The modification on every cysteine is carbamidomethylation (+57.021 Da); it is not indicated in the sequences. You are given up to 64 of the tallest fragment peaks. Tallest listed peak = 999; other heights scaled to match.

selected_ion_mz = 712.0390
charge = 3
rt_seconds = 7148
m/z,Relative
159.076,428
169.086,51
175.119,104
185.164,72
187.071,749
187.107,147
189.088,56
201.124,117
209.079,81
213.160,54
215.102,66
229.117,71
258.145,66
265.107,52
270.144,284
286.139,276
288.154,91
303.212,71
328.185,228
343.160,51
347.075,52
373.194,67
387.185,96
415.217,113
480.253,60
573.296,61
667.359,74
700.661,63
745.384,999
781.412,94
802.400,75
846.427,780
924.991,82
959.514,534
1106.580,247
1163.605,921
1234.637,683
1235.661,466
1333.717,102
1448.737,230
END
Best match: GEVTSVIDVAGFLTPSEEKR
ID confidence: 99%
Competing matches: none in contention
Theoretical neutral mass: 2133.0954 Da
Error: -0.1 ppm
Backbone bonds with an ion: 14 of 19
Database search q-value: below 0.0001
Precursor neutral mass: 2133.095 Da
Residues whose order the peaks leave open: G1-E2, S5-V6, P15-E18
Assigned peaks: [(159.076, "a2"), (175.119, "y1"), (185.164, "int. VI-CO"), (187.071, "b2"), (187.107, "int. SV"), (189.088, "int. TS"), (201.124, "int. VT"), (213.160, "int. VI"), (215.102, "int. DV"), (229.117, "int. EV"), (258.145, "a3"), (270.144, "int. VTS-H2O"), (286.139, "b3"), (288.154, "int. VTS"), (303.212, "y2"), (328.185, "int. VID"), (343.160, "int. DVAG"), (373.194, "y6²⁺"), (387.185, "b4"), (415.217, "int. SVID"), (667.359, "y12²⁺"), (745.384, "y6"), (781.412, "y14²⁺"), (846.427, "y7"), (924.991, "y17²⁺"), (959.514, "y8"), (1106.580, "y9"), (1163.605, "y10"), (1234.637, "y11"), (1333.717, "y12"), (1448.737, "y13")]

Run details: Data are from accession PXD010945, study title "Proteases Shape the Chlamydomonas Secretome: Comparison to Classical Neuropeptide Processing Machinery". Source species: Chlamydomonas reinhardtii. The sample: material: soluble secretome of mating gametes; extract: SDS-PAGE gel slice, tryptic digest. The proteins underwent trypsin digestion. The instrument used was Orbitrap Fusion.